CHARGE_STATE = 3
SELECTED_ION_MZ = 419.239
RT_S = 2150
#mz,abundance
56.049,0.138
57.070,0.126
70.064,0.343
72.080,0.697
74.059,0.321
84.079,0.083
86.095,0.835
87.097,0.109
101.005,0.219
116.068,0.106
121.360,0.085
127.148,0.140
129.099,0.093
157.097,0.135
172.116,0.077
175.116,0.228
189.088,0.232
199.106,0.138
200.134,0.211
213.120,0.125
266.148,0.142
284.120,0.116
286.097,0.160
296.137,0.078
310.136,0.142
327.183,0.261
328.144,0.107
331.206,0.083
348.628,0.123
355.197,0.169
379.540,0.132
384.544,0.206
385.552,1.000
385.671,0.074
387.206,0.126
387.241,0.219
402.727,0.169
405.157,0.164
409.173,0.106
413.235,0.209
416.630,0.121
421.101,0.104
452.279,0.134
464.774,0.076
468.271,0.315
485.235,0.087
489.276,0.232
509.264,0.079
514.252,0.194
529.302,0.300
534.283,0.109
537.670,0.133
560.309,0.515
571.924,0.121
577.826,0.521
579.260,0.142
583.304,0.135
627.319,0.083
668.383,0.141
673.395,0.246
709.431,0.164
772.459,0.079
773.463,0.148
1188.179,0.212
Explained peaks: 175.116 -> y1 +R, 489.276 -> y4 +ADK, 560.309 -> y5 +A, 673.395 -> y6 +L, 772.459 -> y7 +V, 464.774 -> y9^2 +GV, 529.302 -> y10^2 +E, 577.826 -> y11^2 +P, 385.552 -> y11^3, 199.106 -> b2 +TP, 328.144 -> b3 +E, 583.304 -> b6 +GVV, 310.136 -> b3-18, 74.059 -> a1, 413.235 -> prec-18^3, 157.097 -> int GV, 284.120 -> int PEG, 70.064 -> Imm-P, 72.080 -> Imm-V, 84.079 -> Imm-K-17, 86.095 -> Imm-L/I, 87.097 -> Imm-L/I+i
Shortlist:
- TPEGVVLAADKR [very strong]
PTMs: none
Formula: C54H94N16O18
Intensity explained: 52%
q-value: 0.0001
Precursor neutral mass: 1254.695 Da
Residues whose order the peaks leave open: G4-V5, A9-K11

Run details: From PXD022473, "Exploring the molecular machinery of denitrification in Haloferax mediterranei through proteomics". The sample comes from Haloferax mediterranei ATCC 33500. Recorded for this sample: strain: R-4 (ATCC 33500); material: membrane fraction (detergent micelles); genotype: wild type; treatment: anaerobic with 50 mM nitrate (denitrifying); time: 6 days anaerobic incubation; medium: 20% salt water with 0.5% yeast extract; extract: Triton X-100 solubilised membrane proteins; method: reversed-phase peptide LC, positive ESI QTOF, Auto MS/MS. Peptides were generated by digestion with trypsin. Fragmentation type: CID.